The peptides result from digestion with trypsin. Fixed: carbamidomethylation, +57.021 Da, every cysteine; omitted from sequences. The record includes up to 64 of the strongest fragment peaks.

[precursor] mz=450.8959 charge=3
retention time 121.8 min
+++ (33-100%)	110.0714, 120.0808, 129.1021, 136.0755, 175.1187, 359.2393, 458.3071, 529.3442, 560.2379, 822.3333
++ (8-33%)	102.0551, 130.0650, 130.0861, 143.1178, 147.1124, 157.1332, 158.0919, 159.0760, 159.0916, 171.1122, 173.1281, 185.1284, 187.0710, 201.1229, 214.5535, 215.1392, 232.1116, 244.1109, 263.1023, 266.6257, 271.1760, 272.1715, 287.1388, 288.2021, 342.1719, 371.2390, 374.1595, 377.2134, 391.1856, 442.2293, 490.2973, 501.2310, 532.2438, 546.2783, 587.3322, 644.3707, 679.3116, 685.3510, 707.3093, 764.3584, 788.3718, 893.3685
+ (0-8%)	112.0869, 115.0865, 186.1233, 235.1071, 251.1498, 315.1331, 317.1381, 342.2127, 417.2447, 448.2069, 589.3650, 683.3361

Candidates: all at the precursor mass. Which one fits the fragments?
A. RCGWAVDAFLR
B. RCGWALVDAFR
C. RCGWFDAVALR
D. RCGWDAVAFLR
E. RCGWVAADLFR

Answer: C (RCGWFDAVALR). Matched b and y ion counts: 7 for A, 5 for B, 13 for C, 7 for D and 5 for E.

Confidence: secure, 99%
Peaks accounted for: imm R-17 = 112.0869 | imm F = 120.0808 | internal AV-28 = 143.1178 | internal AL-28 = 157.1332 | y1-17 = 158.0919 | internal DA-28 = 159.0760 | imm W = 159.0916 | internal AV = 171.1122 | y1 = 175.1187 | internal AL = 185.1284 | internal DA = 187.0710 | internal FD-28 = 235.1071 | internal FD = 263.1023 | y2-17 = 271.1760 | y2 = 288.2021 | b2 = 317.1381 | y3-17 = 342.2127 | y3 = 359.2393 | b3 = 374.1595 | y4 = 458.3071 | y5 = 529.3442 | b9^2+ = 532.2438 | b4 = 560.2379 | y6 = 644.3707 | a5 = 679.3116 | b5 = 707.3093 | b6 = 822.3333 | b7 = 893.3685
Probable co-eluting peptide: KPFDFEVLTTR, 3+, precursor 451.58. Ions: y3 = 377.2134 | y4 = 490.2973 | y5 = 589.3650 | b6 = 764.3584